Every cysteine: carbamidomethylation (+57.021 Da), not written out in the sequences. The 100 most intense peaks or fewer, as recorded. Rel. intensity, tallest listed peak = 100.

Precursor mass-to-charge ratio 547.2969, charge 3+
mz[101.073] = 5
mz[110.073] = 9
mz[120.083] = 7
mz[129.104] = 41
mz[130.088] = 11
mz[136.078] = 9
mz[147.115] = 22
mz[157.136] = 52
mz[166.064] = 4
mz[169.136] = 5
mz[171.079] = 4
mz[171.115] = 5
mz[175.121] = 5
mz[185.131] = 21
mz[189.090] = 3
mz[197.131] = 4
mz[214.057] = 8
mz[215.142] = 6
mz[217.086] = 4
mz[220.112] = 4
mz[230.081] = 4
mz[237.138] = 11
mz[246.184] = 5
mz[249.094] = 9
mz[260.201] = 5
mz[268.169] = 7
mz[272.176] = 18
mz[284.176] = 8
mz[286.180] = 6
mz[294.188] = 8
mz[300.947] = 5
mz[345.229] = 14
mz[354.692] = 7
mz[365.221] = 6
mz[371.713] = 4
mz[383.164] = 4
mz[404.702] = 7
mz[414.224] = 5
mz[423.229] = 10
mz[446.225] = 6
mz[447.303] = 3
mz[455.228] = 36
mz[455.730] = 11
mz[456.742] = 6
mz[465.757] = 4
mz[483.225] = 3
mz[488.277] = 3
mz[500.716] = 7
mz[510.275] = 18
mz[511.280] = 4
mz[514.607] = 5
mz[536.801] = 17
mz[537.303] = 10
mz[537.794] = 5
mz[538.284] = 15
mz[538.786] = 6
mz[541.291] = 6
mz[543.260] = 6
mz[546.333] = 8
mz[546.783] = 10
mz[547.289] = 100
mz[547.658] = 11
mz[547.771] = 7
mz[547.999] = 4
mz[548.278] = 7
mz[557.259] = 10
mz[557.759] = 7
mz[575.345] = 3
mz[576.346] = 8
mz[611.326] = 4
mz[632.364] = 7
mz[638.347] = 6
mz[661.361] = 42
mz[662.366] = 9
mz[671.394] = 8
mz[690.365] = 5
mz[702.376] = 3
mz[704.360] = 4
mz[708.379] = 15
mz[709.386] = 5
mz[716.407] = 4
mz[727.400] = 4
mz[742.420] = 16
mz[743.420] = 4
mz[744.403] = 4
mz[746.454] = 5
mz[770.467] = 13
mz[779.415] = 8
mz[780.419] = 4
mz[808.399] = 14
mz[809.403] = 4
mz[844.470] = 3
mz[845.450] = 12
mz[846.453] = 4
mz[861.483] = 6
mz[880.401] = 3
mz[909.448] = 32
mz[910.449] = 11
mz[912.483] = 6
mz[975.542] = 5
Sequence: VHGAPLGM(+15.99)DGIEATKK (confidence 0.90)
Formula: C70H118N20O23S | Mass error: +17.6 ppm | Backbone bonds with an ion: 9 of 15 | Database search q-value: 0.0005 | Source protein: Transketolase (tkt, A0AAW8R8E8) | Residues: 261-276 | Residues whose order the peaks leave open: V1-H2, G3-A4, P5-L6, G10-I11, A13-K15
Peaks accounted for: y1-H2O (129.10) | y1 (147.12) | y1-NH3 (130.09) | b2 (237.14) | imm. H (110.07) | y5 (576.35) | b7 (632.36) | y12(2+) (638.35) | p-H2O(3+) (541.29) | y8 (861.48) | y7-NH3(2+) (365.22) | y7 (746.45) | b6 (575.35) | y14(2+) (702.38) | y4 (447.30)

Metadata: The sample: material: bacterial cells; medium: meat simulation medium; time: exponential growth phase. Cleaved with trypsin. Spectra from Q Exactive HF-X, fragmentation method HCD.